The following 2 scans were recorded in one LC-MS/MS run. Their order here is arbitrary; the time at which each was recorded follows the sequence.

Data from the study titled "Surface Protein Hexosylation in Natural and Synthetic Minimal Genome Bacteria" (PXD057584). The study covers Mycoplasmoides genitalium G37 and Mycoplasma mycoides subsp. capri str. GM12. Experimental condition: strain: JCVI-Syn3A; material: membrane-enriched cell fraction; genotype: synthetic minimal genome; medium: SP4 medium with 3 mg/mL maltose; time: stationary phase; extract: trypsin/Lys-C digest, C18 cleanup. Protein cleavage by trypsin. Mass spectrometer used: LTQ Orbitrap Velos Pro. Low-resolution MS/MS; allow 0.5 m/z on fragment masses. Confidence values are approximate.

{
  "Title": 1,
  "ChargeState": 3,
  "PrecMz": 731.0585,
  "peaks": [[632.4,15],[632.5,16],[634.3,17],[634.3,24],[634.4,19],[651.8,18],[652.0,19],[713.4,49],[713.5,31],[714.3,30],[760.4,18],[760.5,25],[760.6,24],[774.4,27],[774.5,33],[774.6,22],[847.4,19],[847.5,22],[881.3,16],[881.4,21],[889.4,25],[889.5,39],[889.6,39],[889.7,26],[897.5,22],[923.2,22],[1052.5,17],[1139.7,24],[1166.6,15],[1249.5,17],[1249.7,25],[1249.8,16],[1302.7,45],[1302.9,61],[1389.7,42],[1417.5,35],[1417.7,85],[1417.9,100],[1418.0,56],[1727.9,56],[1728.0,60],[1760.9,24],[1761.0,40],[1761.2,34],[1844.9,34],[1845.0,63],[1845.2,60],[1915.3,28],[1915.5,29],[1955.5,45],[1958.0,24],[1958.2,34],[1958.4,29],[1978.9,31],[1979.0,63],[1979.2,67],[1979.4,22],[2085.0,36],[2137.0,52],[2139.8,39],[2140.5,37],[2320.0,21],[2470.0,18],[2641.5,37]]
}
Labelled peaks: 632.5 y6, 760.5 y7 +Q, 889.5 y8 +E, 1052.5 y9 +Y, 1166.6 y10 +N, 1979.2 y17, 897.5 b8, 1139.7 b10 +QN, 1302.9 b11 +Y, 652.0 b11++, 1845.0 b16, 923.2 b16++, 1958.2 b17 +L
Call: LVLNTENIQNYEQSVVLSK (confidence 99%)
Recorded at 87.2 min

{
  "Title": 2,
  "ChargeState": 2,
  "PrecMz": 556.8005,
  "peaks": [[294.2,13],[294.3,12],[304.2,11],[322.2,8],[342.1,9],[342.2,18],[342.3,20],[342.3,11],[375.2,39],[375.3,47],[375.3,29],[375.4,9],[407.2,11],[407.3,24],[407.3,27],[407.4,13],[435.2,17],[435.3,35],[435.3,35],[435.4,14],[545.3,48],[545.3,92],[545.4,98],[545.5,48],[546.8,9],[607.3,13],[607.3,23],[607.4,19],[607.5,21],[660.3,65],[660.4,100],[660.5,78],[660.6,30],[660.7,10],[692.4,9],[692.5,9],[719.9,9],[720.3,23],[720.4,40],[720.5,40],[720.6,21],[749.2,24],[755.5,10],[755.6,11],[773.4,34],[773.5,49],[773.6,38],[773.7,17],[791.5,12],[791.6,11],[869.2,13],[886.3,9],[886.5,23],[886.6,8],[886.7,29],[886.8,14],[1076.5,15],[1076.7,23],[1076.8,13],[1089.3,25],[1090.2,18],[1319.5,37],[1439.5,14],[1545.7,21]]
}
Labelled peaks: 304.2 y2 +ER, 375.3 y3 +A, 545.4 y5 +GL, 660.4 y6 +D, 773.5 y7 +L, 886.7 y8 +I, 755.6 y7-H2O, 322.2 b3-H2O, 435.3 b4-H2O, 607.3 b6-H2O, 720.5 b7-H2O, 791.5 b8-H2O
Call: EPILDGLAER (confidence 99%)
Recorded at 64.8 min